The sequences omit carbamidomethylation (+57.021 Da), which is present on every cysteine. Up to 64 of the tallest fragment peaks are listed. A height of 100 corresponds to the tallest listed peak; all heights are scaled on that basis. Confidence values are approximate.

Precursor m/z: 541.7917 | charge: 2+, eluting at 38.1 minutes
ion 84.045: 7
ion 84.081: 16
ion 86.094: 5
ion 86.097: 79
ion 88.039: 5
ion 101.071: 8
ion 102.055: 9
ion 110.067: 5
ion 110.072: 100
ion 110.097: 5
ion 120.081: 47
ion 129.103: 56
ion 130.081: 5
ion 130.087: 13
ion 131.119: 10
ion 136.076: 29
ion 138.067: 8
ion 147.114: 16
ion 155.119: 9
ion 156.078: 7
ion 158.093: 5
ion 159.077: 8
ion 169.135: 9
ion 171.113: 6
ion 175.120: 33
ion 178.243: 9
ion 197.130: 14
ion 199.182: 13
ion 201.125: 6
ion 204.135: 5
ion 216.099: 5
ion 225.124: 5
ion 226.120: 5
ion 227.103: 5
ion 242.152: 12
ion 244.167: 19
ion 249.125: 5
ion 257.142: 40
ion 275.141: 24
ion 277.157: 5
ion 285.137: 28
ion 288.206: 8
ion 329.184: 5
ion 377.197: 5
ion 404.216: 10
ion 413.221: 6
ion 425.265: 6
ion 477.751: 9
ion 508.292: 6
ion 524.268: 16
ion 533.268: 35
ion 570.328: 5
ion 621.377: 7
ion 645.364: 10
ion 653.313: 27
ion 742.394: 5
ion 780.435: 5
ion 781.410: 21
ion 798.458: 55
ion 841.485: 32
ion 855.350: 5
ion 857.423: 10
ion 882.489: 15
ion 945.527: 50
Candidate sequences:
#1 HFSFIYIR (confident)
Modified residues: none
Elemental formula: C54H75N13O11
Precursor error: -1.9 ppm
Intensity explained: 46%
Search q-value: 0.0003
Stretches of unproven order: S3-Y6
Assignments:
  110.072 immonium H
  86.097 immonium L/I
  798.458 y_6
  945.527 y_7
  120.081 immonium F
  257.142 a_2
  175.120 y_1
  136.076 immonium Y
  285.137 b_2
  288.206 y_2
  277.157 internal IY
  158.093 y_1-NH3

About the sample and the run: organism=Prevotella intermedia ATCC 25611 = DSM 20706. Conditions of this sample: strain: ATCC 25611; medium: brain-heart infusion and tryptic soy broth with hemin, vitamin K and cysteine; time: 24 h growth. Digestion enzyme: trypsin. Mass spectrometer: Orbitrap Fusion Lumos.